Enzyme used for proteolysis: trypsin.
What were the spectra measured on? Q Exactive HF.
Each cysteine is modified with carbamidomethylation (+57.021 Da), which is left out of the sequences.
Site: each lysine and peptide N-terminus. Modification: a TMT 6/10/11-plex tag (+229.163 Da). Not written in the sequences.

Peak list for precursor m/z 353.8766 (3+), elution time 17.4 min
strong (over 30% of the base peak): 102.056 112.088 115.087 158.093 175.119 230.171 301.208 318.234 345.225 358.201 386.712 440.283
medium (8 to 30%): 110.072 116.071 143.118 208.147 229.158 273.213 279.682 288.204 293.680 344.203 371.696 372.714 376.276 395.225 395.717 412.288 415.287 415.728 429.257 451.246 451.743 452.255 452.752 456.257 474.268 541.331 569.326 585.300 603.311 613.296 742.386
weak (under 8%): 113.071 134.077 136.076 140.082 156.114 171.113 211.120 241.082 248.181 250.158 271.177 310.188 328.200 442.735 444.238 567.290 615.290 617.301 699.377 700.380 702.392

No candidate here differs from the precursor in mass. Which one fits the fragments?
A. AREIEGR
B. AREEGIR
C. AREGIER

Answer: B (AREEGIR). The matched b and y ions number 6 for A, 10 for B and 6 for C.

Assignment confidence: secure
Assigned peaks: {"102.056": "Imm-E", "112.088": "Imm-R-NH3", "143.118": "internal GI-CO", "158.093": "y1-NH3", "171.113": "internal GI", "175.119": "y1", "229.158": "b2²⁺", "230.171": "tag ion", "271.177": "y2-NH3", "273.213": "a1", "288.204": "y2", "293.680": "b3²⁺", "301.208": "b1", "328.200": "y3-NH3", "345.225": "y3", "358.201": "b4²⁺", "371.696": "y6-NH3²⁺", "386.712": "b5²⁺", "440.283": "b2-NH3", "456.257": "y4-H2O", "474.268": "y4", "569.326": "b3-NH3", "585.300": "y5-H2O", "603.311": "y5", "742.386": "y6-NH3"}